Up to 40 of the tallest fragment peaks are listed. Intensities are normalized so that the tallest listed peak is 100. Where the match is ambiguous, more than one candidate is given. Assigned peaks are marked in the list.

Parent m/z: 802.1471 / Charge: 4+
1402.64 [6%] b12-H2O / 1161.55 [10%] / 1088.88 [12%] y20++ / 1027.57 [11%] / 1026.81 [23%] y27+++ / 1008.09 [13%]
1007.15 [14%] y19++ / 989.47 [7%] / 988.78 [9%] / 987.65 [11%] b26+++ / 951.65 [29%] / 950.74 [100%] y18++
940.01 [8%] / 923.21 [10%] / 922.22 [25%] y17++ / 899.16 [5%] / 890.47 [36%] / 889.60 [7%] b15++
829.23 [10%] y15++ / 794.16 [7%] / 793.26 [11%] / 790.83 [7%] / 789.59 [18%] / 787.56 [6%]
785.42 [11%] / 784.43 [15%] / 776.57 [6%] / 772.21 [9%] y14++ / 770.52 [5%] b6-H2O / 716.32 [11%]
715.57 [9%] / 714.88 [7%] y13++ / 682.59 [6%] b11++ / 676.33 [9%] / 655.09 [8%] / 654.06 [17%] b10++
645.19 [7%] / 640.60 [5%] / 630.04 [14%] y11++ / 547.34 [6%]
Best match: KNEQC(cam)KLEYLGGENNGIAVISMERPEAR
P(correct): 0.90
Elemental formula: C134H221N41O46S2 | Theoretical neutral mass: 3204.5656 Da | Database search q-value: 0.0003

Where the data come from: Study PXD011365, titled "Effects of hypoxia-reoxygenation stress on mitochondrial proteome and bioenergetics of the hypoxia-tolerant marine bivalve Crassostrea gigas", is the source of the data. Species: Magallana gigas. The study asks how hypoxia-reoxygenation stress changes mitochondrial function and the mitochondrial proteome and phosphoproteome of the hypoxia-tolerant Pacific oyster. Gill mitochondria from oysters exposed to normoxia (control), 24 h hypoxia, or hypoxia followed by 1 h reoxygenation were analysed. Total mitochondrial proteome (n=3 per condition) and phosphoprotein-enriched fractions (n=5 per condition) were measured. Sample details: material: gill mitochondria; extract: phosphoprotein-enriched mitochondrial proteins. The digestion used trypsin. Fragmentation technique: CID. Low-resolution MS/MS; allow 0.5 m/z on fragment masses.